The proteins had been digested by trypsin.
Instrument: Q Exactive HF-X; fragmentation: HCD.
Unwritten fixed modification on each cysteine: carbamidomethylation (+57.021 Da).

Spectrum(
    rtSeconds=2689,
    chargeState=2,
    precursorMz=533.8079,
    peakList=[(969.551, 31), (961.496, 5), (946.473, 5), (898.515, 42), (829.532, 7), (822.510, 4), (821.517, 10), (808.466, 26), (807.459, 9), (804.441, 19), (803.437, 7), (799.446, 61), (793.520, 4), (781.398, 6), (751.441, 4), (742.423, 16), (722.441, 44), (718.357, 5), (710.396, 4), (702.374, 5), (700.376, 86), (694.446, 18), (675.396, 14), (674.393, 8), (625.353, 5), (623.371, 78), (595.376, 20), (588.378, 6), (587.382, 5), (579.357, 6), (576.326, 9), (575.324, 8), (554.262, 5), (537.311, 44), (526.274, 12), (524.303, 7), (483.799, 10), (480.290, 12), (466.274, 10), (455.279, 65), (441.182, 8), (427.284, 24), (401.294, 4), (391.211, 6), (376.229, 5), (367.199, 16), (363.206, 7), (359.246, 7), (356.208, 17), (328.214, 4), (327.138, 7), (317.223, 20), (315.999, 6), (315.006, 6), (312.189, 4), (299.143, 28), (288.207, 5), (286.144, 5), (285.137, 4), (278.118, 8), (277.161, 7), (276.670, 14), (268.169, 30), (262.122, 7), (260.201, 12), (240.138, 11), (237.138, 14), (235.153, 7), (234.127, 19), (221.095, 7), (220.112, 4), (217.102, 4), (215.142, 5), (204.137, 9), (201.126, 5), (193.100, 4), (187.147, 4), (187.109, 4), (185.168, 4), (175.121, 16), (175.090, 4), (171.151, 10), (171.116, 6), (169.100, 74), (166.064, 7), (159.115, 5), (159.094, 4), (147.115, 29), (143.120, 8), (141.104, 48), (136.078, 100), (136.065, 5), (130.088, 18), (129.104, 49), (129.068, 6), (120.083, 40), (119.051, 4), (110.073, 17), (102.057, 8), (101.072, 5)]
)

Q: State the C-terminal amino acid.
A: Lysine (K)

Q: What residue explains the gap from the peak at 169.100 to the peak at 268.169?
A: The spacing comes out at 99.069. That corresponds to valine (V), residue mass 99.068.

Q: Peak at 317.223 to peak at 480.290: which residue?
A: Observed 163.067, residue mass 163.063, matched to tyrosine (Y).

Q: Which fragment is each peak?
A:
136.078	immonium Y
700.376	y6
169.100	b2
799.446	y7
129.104	y1-H2O
141.104	a2
537.311	y5
898.515	y8
969.551	y9
268.169	b3
147.115	y1
317.223	y3
130.088	y1-NH3
260.201	y2
480.290	y4
278.118	int GYG
441.182	int YGYG

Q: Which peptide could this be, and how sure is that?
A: PAVVYGYGIK - secure, 99%

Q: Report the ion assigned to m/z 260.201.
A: That peak, m/z 260.201, is y2: the last 2 residues (IK), charge 1+.